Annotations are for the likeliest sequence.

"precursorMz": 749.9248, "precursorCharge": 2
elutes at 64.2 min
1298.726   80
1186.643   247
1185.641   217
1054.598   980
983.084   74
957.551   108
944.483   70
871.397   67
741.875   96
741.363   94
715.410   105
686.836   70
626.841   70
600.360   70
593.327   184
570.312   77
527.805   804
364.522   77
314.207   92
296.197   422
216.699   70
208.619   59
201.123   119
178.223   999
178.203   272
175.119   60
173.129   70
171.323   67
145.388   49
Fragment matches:
* 175.12 = y1+
* 715.41 = y6+
* 957.55 = y7+
* 1054.60 = y8+
* 527.81 = y8++
* 1185.64 = y9+
* 593.33 = y9++
* 1298.73 = y10+
* 201.12 = b2+
* 314.21 = b3+
* 296.20 = b3-H2O+
* 173.13 = a2+
* 1186.64 = y9+ isotope
Leading candidate: VTIMPK[+114.0429]DIQLAR
Match probability: 99%
Competing matches: none close
Modifications: a diglycine remnant of ubiquitin on K6
Matched intensity: 60%
Bonds covered: 6 of 11
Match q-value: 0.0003
Measured neutral mass: 1497.835 Da

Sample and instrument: Biological source: Homo sapiens. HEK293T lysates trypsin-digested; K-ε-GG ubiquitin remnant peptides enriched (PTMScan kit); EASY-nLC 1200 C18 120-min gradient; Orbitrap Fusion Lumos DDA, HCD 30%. Sample conditions: strain: HEK293T; material: cells; genotype: mysterin ATPase mutant (K2426A/K2775A) overexpression; extract: K-ε-GG ubiquitin remnant peptide enrichment. enzyme=trypsin. Mass spectrometer Orbitrap Fusion Lumos, fragmentation HCD.